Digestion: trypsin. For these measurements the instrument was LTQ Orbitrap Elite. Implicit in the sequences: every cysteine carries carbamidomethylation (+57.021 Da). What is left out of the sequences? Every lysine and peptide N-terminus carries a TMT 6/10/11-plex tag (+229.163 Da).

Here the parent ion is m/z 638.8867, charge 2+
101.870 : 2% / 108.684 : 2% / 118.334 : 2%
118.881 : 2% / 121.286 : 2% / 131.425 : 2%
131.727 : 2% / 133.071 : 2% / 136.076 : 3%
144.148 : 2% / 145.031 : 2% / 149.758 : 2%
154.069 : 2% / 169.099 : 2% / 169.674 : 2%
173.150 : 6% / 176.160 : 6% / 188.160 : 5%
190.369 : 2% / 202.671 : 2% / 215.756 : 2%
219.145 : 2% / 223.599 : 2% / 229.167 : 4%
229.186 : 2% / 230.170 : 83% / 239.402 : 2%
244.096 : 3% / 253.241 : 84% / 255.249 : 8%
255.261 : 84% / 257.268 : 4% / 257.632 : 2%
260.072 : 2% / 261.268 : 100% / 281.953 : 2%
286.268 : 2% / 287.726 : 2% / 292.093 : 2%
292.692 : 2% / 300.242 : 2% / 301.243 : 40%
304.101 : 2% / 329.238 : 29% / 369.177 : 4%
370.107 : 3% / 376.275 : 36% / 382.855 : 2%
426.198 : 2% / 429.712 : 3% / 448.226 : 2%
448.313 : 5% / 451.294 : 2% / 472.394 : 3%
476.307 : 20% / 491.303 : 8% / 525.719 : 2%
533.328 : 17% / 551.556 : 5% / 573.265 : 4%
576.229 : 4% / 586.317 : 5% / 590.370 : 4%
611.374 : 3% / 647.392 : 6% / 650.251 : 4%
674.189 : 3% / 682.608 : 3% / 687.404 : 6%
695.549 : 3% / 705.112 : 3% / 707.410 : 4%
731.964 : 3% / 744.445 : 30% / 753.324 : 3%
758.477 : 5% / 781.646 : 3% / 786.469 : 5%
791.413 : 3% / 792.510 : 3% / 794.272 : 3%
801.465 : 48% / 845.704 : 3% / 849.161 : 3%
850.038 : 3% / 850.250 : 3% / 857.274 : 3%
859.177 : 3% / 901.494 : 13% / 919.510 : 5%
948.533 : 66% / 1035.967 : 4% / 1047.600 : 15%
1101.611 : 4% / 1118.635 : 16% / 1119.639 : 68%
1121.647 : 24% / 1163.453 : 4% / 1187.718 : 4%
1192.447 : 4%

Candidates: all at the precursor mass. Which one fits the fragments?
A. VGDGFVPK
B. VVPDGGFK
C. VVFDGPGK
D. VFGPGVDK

Candidate D. The b and y ion matches total 4 for A, 4 for B, 4 for C and 13 for D.

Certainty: 99%
Ions assigned:
230.170	cleaved tag
301.243	a1+
329.238	b1+
369.177	int. PGVD
376.275	y1+
448.313	a2+
476.307	b2+
491.303	y2+
533.328	b3+
590.370	y3+
647.392	y4+
687.404	b5+
744.445	y5+
758.477	a6+
786.469	b6+
801.465	y6+
901.494	b7+
948.533	y7+